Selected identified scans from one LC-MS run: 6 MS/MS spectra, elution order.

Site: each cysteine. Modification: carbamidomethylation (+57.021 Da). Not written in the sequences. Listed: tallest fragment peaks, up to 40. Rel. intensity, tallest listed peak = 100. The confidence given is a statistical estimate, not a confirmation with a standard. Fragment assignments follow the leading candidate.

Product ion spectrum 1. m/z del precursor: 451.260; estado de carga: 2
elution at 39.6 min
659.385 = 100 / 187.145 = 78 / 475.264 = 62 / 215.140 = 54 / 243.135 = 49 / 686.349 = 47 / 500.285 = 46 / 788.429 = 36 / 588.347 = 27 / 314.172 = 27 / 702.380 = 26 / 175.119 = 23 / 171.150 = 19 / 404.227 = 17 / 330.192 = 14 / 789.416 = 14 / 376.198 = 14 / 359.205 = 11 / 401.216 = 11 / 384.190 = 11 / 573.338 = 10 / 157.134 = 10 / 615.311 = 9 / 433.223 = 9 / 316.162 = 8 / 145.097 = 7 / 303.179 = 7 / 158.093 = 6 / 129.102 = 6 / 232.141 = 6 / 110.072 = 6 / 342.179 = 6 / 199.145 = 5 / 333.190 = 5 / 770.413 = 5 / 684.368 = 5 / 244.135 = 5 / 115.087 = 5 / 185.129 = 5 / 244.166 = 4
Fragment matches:
y1	175.119
y2	232.141
y3	333.190
y4	404.227
y5	475.264
y6	588.347
y7	659.385
y7++	330.192
y8	788.429
b2	243.135
b3	314.172
y1-NH3	158.093
y3-NH3	316.162
y8-H2O	770.413
a2	215.140
int(AI-CO)	157.134
int(AI)	185.129
Possible identities: {"IEAIAATGR": "99%"}
Formula: C38H68N12O13; Intensity explained: 56%; Bonds covered: 8 of 8; Species: Mycobacterium tuberculosis; Observed mass: 900.505 Da

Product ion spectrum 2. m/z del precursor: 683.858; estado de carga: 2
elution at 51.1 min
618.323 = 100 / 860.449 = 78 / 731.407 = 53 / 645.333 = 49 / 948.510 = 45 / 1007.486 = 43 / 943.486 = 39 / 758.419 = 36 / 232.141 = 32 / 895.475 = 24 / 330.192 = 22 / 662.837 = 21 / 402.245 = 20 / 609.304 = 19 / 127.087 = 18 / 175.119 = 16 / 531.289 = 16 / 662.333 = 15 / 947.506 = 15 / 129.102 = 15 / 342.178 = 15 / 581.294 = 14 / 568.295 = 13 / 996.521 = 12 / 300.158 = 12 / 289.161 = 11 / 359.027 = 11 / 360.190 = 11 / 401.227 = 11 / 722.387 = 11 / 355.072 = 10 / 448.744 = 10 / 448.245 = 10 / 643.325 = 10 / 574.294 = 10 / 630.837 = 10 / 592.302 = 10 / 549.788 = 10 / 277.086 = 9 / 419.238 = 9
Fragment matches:
y1	175.119
y2	232.141
y5	574.294
y6	645.333
y7	758.419
y8	895.475
y8++	448.245
y9	996.521
b3	300.158
b6	609.304
b7	722.387
b11++	568.295
y8++ iso1	448.744
Possible identities: {"LADATHIAINDGR": "99%"}
Formula: C57H95N19O20; Intensity explained: 28%; Bonds covered: 8 of 12; Species: Mycobacterium tuberculosis; Observed mass: 1365.701 Da

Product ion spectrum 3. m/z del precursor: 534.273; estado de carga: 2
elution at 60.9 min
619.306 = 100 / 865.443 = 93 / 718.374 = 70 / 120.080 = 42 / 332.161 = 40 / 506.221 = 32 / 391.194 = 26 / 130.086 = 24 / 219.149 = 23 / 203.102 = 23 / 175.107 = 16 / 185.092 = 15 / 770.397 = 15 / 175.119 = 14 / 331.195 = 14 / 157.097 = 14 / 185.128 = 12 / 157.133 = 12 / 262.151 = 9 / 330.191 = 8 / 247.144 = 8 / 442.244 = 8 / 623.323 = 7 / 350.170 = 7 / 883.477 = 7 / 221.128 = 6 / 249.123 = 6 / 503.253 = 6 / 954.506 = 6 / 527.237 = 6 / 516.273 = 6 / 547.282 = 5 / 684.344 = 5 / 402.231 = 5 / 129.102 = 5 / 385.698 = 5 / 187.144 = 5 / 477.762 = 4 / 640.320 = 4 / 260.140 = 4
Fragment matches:
y1	175.119
y3	391.194
y4	506.221
y5	619.306
y6	718.374
y7	865.443
b2	203.102
b3	350.170
b2-H2O	185.092
b3-H2O	332.161
a2	175.107
int(FV-CO)	219.149
int(TF-CO)	221.128
int(FV)	247.144
int(TF)	249.123
immonium F	120.080
Possible identities: {"TTFVIDTDR": "99%"}
Formula: C46H74N12O17; Intensity explained: 73%; Bonds covered: 6 of 8; Species: Mycobacterium tuberculosis; Observed mass: 1066.531 Da

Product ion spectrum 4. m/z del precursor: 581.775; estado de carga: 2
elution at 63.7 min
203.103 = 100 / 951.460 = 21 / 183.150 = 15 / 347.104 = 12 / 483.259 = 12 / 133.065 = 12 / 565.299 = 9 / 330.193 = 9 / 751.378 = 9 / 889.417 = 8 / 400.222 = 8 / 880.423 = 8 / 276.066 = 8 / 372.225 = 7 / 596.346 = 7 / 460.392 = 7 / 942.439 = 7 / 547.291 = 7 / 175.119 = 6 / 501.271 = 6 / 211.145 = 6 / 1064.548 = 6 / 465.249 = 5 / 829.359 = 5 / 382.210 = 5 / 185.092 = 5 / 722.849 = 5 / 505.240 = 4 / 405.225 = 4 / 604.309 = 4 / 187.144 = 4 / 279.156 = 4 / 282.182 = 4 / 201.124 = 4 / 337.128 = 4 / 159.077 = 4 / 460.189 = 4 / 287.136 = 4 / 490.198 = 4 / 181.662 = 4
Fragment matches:
y2	203.103
b2	159.077
b4	287.136
b5	400.222
b6	501.271
b9	889.417
y2-H2O	185.092
b5-H2O	382.210
b6-H2O	483.259
b7-H2O	596.346
b10-H2O	942.439
a5	372.225
int(CD)	276.066
int(CDA)	347.104
int(ICDA)	460.189
int(TICD)	490.198
Possible identities: {"TGAGLTICDAPS": "99%"}
Formula: C47H79N13O19S; Intensity explained: 55%; Bonds covered: 6 of 11; Species: Mycobacterium tuberculosis; Observed mass: 1161.535 Da

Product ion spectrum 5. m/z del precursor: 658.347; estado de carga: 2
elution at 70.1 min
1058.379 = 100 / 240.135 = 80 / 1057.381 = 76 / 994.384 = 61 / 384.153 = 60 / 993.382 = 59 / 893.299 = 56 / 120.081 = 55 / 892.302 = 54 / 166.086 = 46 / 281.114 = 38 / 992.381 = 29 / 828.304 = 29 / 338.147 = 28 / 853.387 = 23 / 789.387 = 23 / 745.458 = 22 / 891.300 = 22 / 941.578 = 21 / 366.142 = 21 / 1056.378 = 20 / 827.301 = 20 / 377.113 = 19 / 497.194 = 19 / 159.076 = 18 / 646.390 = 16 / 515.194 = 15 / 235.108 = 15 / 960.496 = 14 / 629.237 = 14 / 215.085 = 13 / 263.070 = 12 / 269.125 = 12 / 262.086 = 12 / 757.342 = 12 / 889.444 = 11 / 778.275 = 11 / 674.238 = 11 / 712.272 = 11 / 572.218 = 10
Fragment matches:
y6	646.390
y7	745.458
y9	941.578
Possible identities: {"DGSDPVVIAVSTR": "90%"}
Formula: C55H94N16O21; Intensity explained: 5%; Bonds covered: 3 of 12; Species: Mycobacterium tuberculosis; Observed mass: 1314.679 Da

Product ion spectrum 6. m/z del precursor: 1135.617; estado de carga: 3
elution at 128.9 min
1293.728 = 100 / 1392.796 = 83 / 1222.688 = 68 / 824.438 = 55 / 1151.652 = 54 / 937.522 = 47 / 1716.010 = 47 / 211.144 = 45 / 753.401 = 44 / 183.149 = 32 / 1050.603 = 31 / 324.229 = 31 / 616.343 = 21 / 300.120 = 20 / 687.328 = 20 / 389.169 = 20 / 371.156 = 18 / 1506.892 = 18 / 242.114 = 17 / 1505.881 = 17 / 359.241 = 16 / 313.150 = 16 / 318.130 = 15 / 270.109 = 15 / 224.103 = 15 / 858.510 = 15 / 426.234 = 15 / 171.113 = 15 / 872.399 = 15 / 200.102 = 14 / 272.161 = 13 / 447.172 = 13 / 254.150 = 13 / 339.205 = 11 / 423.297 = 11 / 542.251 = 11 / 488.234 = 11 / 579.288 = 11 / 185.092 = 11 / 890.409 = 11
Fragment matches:
y3	359.241
y5	616.343
y6	753.401
y7	824.438
y8	937.522
y9	1050.603
y10	1151.652
y11	1222.688
y12	1293.728
y13	1392.796
y14	1505.881
y16	1716.010
y16++	858.510
b2	171.113
b3	272.161
b9	890.409
b3-H2O	254.150
b5-H2O	426.234
b9-H2O	872.399
int(PL-CO)	183.149
int(AQ)	200.102
int(PL)	211.144
int(STE-H2O)	300.120
int(STE)	318.130
int(PLI)	324.229
int(QPL)	339.205
int(ASTE)	389.169
int(PLIV)	423.297
int(STEE)	447.172
y14 iso1	1506.892
Possible identities: {"LGTTASTEEITDTAVAQPLIVAATLLAHQELAR": "90%"}
Formula: C148H250N40O51; Intensity explained: 86%; Bonds covered: 15 of 32; Species: Mycobacterium tuberculosis; Observed mass: 3403.829 Da

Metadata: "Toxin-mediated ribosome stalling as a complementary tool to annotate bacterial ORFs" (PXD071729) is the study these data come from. The material is from Mycobacterium tuberculosis H37Rv. Proteins were proteolysed with trypsin. Acquired on Orbitrap Eclipse.